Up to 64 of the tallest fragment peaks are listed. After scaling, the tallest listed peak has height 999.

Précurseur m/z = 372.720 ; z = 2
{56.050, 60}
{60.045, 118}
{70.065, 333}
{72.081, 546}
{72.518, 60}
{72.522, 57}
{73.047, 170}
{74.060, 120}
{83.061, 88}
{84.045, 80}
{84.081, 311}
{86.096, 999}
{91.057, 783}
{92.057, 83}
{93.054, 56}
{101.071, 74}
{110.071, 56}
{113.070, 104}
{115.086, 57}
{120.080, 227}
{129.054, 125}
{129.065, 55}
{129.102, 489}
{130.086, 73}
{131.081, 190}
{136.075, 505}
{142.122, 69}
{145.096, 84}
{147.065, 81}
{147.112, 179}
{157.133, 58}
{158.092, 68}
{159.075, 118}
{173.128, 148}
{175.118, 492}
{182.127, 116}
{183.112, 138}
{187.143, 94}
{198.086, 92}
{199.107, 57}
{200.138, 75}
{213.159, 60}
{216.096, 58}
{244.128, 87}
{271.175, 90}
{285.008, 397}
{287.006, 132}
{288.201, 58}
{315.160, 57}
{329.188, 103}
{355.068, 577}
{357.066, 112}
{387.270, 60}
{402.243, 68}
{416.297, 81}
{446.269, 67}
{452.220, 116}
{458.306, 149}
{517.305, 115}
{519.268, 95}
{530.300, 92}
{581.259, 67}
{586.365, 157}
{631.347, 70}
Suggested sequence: ASGAAVIR 0.99
Calculated monoisotopic mass: 743.4290 Da
Intensity explained: 30%
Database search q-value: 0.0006
Source protein: Haloacid dehalogenase, subfamily IA (NITMOv2_2468, A0A0K2GD49)
What each peak is: 86.096 [immonium L/I]; 72.081 [immonium V]; 175.118 [y1]; 131.081 [a2]; 586.365 [y6]; 458.306 [y4]; 159.075 [b2]; 60.045 [immonium S]; 198.086 [b3-H2O]; 271.175 [y2-NH3]; 158.092 [y1-NH3]; 387.270 [y3]; 288.201 [y2]; 216.096 [b3]

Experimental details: Derived from Nitrospira moscoviensis. Recorded for this sample: run type: fraction series; strain: M-1; genome: NZ_CP011801.1; material: cells; medium: NOB mineral salts medium with nitrite; setting: membrane bioreactor, steady state; extract: soluble protein fraction, high pH reversed-phase fractionated; fraction: high pH fraction 2. Proteins were cut into peptides with trypsin. Note that the instrument was Q Exactive.